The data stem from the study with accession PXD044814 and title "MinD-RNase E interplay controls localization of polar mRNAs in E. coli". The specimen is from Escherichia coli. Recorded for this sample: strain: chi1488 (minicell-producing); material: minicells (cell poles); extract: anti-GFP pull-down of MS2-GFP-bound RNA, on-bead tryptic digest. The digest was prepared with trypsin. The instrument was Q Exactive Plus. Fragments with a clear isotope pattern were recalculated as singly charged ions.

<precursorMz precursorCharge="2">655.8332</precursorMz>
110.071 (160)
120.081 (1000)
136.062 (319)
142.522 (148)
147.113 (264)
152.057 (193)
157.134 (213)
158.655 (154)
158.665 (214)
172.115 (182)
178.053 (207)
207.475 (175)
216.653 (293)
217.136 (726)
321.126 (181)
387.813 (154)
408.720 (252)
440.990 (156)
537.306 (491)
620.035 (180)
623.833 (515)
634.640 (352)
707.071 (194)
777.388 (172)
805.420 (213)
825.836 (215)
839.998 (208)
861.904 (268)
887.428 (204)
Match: (+42.01)-MFGKGGLGNLM(+15.99)K
Estimated probability: 0.90
Alternatives: none close
Molecular formula: C57H95N15O16S2
Monoisotopic mass: 1309.6523 Da
Error: -0.3 ppm
Explained intensity: 27%
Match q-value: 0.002
Residues whose order the peaks leave open: M1-F2, G3-K4, G5-M11
Assigned peaks: 120.081 [imm. F]; 147.113 [y1]; 321.126 [b2]; 623.833 [prec-64(2+)]; 805.420 [y8]